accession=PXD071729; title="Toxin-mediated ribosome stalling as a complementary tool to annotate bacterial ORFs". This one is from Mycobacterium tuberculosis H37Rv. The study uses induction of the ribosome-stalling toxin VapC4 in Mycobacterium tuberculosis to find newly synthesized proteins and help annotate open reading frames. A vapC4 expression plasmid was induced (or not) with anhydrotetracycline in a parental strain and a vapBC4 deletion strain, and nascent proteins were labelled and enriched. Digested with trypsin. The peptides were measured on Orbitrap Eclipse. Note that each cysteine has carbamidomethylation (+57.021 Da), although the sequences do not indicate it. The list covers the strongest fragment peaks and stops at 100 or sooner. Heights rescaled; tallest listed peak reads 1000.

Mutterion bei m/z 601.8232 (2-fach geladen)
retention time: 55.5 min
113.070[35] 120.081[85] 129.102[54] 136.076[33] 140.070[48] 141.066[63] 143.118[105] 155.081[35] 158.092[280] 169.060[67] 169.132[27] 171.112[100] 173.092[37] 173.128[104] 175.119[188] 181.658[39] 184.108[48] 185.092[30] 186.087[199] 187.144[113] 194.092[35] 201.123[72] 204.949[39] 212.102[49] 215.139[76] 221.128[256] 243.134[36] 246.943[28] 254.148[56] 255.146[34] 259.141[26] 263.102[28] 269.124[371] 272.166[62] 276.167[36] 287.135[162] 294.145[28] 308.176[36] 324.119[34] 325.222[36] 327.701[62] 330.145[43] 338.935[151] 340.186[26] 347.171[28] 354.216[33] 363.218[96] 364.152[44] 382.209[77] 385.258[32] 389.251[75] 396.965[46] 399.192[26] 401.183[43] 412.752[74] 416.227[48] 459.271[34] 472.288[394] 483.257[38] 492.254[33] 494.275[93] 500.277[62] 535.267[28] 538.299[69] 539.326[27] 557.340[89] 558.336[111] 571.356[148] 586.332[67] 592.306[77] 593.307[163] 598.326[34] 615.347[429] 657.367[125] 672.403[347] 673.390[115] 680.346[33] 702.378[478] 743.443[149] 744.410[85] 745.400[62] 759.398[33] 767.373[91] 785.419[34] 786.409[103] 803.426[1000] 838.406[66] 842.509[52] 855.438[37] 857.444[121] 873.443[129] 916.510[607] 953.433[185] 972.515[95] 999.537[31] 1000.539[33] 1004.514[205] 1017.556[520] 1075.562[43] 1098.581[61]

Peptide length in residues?
11 amino acid residues.

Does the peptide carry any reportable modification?
No reportable modification.

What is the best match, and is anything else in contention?
1. NATLTSPELTR: firm, 99%

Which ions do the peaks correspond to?
155.081 int AT-H2O
158.092 a2
169.060 b2-NH3
173.092 int AT
175.119 y1
185.092 int SP
186.087 b2
187.144 int TL-CO
215.139 int TL
243.134 int EL
259.141 a3
269.124 b3-H2O
276.167 y2
287.135 b3
308.176 y5(2+)
340.186 int PEL
382.209 b4-H2O
389.251 y3
483.257 b5-H2O
593.307 p-NH3(2+)
598.326 y5-NH3
615.347 y5
702.378 y6
785.419 y7-H2O
803.426 y7
916.510 y8
1000.539 y9-NH3
1017.556 y9
Further peaks fit a co-eluting peptide: QAFAEAGIGPSR (2+), giving b3 347.171, y4 416.227, y6 586.332, y7 657.367, y8 786.409, y9 857.444, y10 1004.514